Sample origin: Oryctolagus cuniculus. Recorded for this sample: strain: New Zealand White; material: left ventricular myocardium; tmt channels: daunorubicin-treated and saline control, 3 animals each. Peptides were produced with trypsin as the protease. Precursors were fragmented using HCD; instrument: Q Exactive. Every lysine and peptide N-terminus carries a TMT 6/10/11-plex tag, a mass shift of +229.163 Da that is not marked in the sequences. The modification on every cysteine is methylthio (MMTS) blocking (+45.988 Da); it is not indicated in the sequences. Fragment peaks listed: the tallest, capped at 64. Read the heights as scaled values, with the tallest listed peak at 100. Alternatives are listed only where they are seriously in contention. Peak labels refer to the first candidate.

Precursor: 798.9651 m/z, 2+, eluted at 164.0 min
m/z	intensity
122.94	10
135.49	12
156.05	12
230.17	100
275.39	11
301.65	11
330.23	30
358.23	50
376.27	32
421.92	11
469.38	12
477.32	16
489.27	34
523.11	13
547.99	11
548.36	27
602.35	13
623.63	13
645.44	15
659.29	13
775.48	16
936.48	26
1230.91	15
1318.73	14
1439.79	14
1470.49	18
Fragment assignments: 230.17 whole tag, 330.23 a1, 358.23 b1, 376.27 y1, 477.32 y2, 489.27 b2, 548.36 y3, 602.35 b3, 775.48 y5, 936.48 b6
Suggested sequence: QMIGYNLATK, 99%
PTMs: only the fixed ones | Monoisotopic mass: 1595.9111 Da | Error: +2.8 ppm | Cleavages seen: 8 of 9 | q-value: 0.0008 | From protein: Succinate--CoA ligase [GDP-forming] subunit beta, mitochondrial (SUCLG2, A0A5F9D3E7) | Taxon: Oryctolagus cuniculus | Neutral mass: 1595.916 Da | Stretches of unproven order: G4-Y5